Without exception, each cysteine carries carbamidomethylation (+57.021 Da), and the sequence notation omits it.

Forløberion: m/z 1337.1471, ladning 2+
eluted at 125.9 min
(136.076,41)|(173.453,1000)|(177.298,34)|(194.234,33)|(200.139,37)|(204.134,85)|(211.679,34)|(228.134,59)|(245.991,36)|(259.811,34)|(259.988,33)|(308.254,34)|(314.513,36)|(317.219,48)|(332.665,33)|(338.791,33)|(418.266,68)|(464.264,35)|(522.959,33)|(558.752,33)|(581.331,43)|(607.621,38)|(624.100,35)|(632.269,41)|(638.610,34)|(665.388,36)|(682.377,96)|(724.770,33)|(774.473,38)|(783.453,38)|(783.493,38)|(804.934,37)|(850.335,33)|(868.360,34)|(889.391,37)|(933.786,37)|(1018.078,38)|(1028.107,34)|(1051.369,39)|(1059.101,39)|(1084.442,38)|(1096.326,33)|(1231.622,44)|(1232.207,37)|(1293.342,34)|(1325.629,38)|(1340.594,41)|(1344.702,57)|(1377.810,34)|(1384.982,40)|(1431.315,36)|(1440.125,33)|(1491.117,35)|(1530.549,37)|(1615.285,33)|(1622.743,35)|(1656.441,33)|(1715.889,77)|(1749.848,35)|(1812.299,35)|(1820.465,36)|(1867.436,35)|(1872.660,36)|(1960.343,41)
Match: NLYGTDMYGSGAVLSEAYVTYTLGK
Est. probability: 90%
Molecular formula: C120H181N27O40S; Calculated monoisotopic mass: 2672.2680 Da; Explained intensity: 20%; From protein: Outer membrane porin (SMUL_0926, A0AA86AMI0); Location: 101-125; Protein's organism: Sulfurospirillum multivorans; Order not shown by the fragments: N1-L2, Y3-Y8, G9-V13, S15-V19, G24-K25
Matched peaks:
y6	682.377
y2	204.134
y17	1715.889
y4	418.266
b2	228.134
y12	1344.702
y3	317.219
y11	1231.622
y5	581.331
imm. Y	136.076
b10-H2O	1084.442
a2	200.139

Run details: Species in the dataset: Sulfurospirillum multivorans and Sulfurospirillum cavolei NBRC 109482. Recorded for this sample: material: cells; extract: crude extract, short SDS gel cleanup. The digesting enzyme was trypsin. Fragmentation: HCD; instrument: Orbitrap Fusion.